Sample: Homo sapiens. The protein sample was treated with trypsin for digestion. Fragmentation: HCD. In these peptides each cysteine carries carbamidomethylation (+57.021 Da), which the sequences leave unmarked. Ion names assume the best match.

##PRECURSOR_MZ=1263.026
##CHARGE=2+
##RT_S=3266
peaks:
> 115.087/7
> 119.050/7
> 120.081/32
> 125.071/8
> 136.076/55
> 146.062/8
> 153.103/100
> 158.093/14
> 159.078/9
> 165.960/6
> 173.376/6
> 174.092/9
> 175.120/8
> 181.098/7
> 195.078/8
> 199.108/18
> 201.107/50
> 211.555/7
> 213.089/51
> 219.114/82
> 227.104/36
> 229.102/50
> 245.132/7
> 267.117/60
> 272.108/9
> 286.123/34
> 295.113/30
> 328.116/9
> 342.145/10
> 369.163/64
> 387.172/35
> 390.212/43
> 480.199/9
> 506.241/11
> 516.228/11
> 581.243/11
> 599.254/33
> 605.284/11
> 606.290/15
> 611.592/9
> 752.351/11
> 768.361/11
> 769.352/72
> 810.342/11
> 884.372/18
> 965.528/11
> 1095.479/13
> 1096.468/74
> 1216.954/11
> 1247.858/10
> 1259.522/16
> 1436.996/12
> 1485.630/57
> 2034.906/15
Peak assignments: imm F at 120.081; imm Y at 136.076; y1-NH3 at 158.093; y1 at 175.120; a2 at 267.117; int. PMG at 286.123; b2 at 295.113; int. PDD at 328.116; int. PMGT at 387.172; y4 at 390.212; int. PMGTPD at 599.254; y6 at 606.290; y7 at 769.352; b7-H2O at 810.342; y8 at 884.372; y10 at 1096.468; y11 at 1259.522; y13 at 1485.630
Top hit: YMFPMGTPDPEYPDDYSQ[Deamidated]GGTR
Match confidence: probable, 90%
Monoisotopic mass: 2524.0199 Da; Bond coverage: 9 of 21; Taxon: Homo sapiens; Neutral mass: 2524.037 Da; Stretches of unproven order: Y1-M2, F3-D9, P10-E11, P13-D14, S17-Q18, G19-T21